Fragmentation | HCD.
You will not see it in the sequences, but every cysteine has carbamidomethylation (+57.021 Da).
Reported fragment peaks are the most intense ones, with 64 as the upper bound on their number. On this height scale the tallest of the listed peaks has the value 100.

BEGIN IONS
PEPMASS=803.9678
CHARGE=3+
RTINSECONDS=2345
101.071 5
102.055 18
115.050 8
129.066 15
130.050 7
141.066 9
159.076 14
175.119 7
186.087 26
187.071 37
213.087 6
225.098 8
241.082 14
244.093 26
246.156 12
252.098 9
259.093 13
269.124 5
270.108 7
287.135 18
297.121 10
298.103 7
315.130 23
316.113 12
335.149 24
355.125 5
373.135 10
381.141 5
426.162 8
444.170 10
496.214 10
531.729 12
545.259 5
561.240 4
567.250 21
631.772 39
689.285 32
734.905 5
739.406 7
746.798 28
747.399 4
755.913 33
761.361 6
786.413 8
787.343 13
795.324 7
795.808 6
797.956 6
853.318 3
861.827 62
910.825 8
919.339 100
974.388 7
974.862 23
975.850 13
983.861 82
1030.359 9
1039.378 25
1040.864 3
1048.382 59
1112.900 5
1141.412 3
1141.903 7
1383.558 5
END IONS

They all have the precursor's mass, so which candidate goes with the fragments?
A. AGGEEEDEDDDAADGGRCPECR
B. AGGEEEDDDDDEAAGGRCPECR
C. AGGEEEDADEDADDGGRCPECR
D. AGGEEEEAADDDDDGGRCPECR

AGGEEEDDDDDEAAGGRCPECR, choice B. Compare the matched b and y ions: 14 for A, 19 for B, 14 for C and 13 for D.

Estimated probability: 0.99
Peaks accounted for: 101.071 is a2 | 102.055 is imm E | 115.050 is int. GG | 129.066 is b2 | 159.076 is int. GE-CO | 175.119 is y1 | 186.087 is b3 | 187.071 is int. GE | 241.082 is int. EE-H2O | 244.093 is int. GGE | 259.093 is int. EE | 287.135 is a4 | 297.121 is b4-H2O | 298.103 is int. GEE-H2O | 315.130 is b4 | 316.113 is int. GEE | 335.149 is y2 | 373.135 is int. GGEE | 426.162 is b5-H2O | 444.170 is b5 | 496.214 is y8^2 | 531.729 is y9^2 | 561.240 is y4 | 567.250 is y10^2 | 631.772 is y11^2 | 689.285 is y12^2 | 746.798 is y13^2 | 797.956 is precursor-H2O^3 | 853.318 is y15-NH3^2 | 861.827 is y15^2 | 910.825 is y16-NH3^2 | 919.339 is y16^2 | 974.388 is y8-NH3 | 974.862 is y17-H2O^2 | 983.861 is y17^2 | 1039.378 is y18-H2O^2 | 1048.382 is y18^2 | 1112.900 is y19^2 | 1141.412 is y20^2